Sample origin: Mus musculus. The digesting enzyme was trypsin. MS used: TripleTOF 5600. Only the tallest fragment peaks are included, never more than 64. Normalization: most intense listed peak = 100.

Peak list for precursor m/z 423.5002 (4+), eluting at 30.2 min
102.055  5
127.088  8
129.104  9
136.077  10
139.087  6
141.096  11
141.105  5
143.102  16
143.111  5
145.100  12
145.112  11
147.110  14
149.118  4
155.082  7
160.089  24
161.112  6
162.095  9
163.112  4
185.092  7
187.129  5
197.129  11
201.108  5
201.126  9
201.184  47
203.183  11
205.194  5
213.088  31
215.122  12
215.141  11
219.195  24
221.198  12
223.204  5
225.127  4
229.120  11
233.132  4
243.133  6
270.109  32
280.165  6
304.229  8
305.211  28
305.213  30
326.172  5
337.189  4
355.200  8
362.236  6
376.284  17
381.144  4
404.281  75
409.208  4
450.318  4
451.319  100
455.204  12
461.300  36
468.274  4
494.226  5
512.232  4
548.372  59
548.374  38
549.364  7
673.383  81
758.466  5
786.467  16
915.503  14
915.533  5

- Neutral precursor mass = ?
  It is 1689.972 Da, since (m/z − 1.00728) × 4 gives that value.

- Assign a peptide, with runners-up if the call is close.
  1. [+304.2054]-VGPDLELDPK[+304.2054] (0.99)

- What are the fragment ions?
  imm(E) 102.055; int. GP-CO 127.088; int. GP 155.082; int. PD-CO 185.092; int. PD 213.088; int. LE-CO 215.141; int. DL 229.120; int. LE 243.133; int. GPD 270.109; tag ion 305.213; int. PDL 326.172; a1 376.284; b1 404.281; y1 451.319; b2 461.300; y2 548.372; b4 673.383; y4-H2O 758.466; b5 786.467; b6 915.503

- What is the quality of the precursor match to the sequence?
  The calculated m/z comes out at 423.5013, for an error of -2.7 ppm.